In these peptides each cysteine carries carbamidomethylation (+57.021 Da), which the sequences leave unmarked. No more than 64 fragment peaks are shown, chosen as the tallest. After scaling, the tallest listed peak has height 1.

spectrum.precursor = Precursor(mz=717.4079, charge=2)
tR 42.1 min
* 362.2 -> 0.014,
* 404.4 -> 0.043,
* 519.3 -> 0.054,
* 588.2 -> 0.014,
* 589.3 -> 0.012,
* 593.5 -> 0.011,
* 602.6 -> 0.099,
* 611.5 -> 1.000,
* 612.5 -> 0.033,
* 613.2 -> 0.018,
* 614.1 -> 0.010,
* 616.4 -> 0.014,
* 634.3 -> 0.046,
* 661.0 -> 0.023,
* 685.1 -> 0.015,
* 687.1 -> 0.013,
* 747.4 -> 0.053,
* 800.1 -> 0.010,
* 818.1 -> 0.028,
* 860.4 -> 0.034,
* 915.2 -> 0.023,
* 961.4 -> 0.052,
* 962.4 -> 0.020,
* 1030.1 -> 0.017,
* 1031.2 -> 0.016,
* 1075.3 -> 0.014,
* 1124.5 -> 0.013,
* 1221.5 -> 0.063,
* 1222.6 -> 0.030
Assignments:
y10²⁺	611.5
y10-H2O²⁺	602.6
y10	1221.5
y4	519.3
y6	747.4
y8	961.4
y5	634.3
y3	404.4
y7	860.4
y10 iso1	1222.6
y11²⁺	661.0
b8	915.2
y8 iso1	962.4
Leading candidate: LVPYTLLDDRTK - high, 99%
Molecular formula: C65H108N16O20; Precursor mass error: +6.0 ppm; Backbone bonds with an ion: 8 of 11; Protein match: Ryanodine receptor 2 (Ryr2, E9Q401); Location: 1032-1043; Neutral mass: 1432.801 Da

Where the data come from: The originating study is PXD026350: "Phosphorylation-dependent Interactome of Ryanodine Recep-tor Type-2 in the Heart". Sample organism: Mus musculus. Digest: trypsin. Acquisition details: instrument LTQ Orbitrap Discovery, fragmentation CID. The fragment scans are low resolution (about ±0.5 m/z).